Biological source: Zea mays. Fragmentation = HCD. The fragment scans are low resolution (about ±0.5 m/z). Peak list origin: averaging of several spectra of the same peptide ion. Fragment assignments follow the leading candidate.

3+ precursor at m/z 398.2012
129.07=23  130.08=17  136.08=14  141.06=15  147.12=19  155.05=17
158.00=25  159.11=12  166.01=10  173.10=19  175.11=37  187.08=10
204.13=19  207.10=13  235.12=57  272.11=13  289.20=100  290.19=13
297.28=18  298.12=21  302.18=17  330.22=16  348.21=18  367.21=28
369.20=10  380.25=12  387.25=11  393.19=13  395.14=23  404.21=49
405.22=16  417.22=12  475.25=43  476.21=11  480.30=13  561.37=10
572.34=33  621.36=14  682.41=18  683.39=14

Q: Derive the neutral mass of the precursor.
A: It comes to 1191.582 Da, via (m/z − 1.00728) × 3.

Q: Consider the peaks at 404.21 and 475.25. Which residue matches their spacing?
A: For a gap of 71.04, the match is alanine (A), with residue mass 71.04.

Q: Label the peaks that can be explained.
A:
y1 175.11
y3-NH3 272.11
y3 289.20
b3-H2O 330.22
b3 348.21
b7²⁺ 395.14
y4 404.21
y4+i 405.22
y5 475.25
y5+i 476.21
a4 480.30
y6 572.34
b5 621.36

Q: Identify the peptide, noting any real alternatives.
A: LPHC[Carbamidomethyl]LPADGGR [near certain, 99%]

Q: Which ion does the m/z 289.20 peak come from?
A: It is y3 at m/z 289.20: the last 3 residues (GGR), charge 1+.

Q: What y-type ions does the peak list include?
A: y1, y3, y4, y5 and y6.